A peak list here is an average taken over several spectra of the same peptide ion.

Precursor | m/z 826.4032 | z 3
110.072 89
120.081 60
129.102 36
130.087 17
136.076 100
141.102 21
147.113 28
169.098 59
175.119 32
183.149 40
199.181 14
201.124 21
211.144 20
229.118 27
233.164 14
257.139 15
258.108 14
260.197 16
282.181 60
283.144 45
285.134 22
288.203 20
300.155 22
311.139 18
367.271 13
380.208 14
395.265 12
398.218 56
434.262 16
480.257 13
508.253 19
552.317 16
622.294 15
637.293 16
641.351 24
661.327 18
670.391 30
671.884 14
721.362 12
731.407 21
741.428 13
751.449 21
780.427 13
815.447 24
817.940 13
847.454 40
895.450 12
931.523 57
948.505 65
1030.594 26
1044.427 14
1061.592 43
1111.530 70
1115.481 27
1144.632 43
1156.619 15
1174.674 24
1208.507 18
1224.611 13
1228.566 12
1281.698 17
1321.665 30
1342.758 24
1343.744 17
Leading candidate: FIHFAC[+57.0215]TSEDINNLSHALM[+15.9949]LK
Assignment confidence: 90%
Mods: carbamidomethylation on C6 and oxidation on M19 | Calculated mass: 2476.1879 Da | Matched intensity: 23% | Protein's organism: Escherichia coli
Explained peaks: {"Imm-H": 110.072, "Imm-F": 120.081, "b3": 398.218, "y1-H2O": 129.102, "y1": 147.113, "y7": 815.447, "y7-CH4SO": 751.449, "b10": 1208.507, "y1-NH3": 130.087, "y2": 260.197, "y10": 1156.619, "b3-H2O": 380.208, "a2": 233.164}

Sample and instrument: This one is from Escherichia coli. Spectra were acquired by HCD fragmentation.